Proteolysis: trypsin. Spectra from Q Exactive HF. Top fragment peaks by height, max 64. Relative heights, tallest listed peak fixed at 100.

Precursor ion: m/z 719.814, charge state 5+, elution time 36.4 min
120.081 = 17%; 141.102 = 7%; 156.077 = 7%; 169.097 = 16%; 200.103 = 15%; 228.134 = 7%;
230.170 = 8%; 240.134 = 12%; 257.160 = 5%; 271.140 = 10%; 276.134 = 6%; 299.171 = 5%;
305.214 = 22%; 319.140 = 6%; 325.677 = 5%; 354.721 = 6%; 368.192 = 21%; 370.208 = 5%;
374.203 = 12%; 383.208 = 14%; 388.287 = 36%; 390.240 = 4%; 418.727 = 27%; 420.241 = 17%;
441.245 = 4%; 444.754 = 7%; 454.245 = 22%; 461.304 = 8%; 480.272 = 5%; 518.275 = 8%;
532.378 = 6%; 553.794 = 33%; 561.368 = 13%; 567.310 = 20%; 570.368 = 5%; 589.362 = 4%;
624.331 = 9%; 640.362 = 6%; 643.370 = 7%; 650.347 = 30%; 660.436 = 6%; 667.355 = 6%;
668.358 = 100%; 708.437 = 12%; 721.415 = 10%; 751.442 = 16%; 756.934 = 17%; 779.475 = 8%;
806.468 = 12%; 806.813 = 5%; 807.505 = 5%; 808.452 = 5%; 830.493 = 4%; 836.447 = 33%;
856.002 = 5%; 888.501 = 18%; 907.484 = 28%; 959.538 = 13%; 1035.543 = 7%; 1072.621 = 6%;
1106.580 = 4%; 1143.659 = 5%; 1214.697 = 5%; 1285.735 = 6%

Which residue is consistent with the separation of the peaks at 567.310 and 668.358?
A gap of 101.048 fits threonine (T), residue mass 101.048.

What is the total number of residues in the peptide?
Peptide length = 26 residues.

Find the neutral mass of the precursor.
The calculation (m/z − 1.00728) × 5 returns 3594.034 Da.

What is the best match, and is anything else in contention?
(tmtpro)-DFTPAAQAAFQK(tmtpro)VVAGVAAALAHK(tmtpro)YH
Match confidence: 99%

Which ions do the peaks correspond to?
- 120.081: F immonium
- 141.102: int(PA-CO)
- 156.077: y1
- 169.097: int(PA)
- 200.103: int(AQ)
- 228.134: int(VAG)
- 240.134: int(PAA)
- 271.140: int(AAQ)
- 276.134: int(FQ)
- 299.171: int(AGVA)
- 305.214: whole tag
- 319.140: y2
- 368.192: int(PAAQ)
- 420.241: b1
- 444.754: y4++
- 480.272: y5++
- 532.378: int(K(tmtpro)V)
- 561.368: int(QK(tmtpro))
- 567.310: b2
- 570.368: int(HK(tmtpro))
- 640.362: a3
- 643.370: y9++
- 650.347: b3-H2O
- 660.436: int(QK(tmtpro)V)
- 668.358: b3
- 708.437: int(FQK(tmtpro))
- 721.415: y11++
- 751.442: y3
- 756.934: y12++
- 779.475: int(AFQK(tmtpro))
- 806.468: y13++
- 806.813: y17+++
- 807.505: int(FQK(tmtpro)V)
- 808.452: a5
- 830.493: y18+++
- 836.447: b5
- 856.002: y14++
- 888.501: y4
- 907.484: b6
- 959.538: y5
- 1035.543: b7
- 1072.621: y6
- 1106.580: b8
- 1143.659: y7
- 1214.697: y8
- 1285.735: y9

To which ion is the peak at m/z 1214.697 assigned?
Ion y8 is the peak at m/z 1214.697: the last 8 residues (AALAHKYH), charge 1+.

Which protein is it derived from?
Beta-globin (Hbb-bs, A8DUK4), residues 122 to 147; it is shared, with other genes numbering 1.

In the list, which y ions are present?
y1, y2, y3, y4, y5, y6, y7, y8, y9, y11, y12, y13, y14, y17 and y18.

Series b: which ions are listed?
b1, b2, b3, b5, b6, b7 and b8.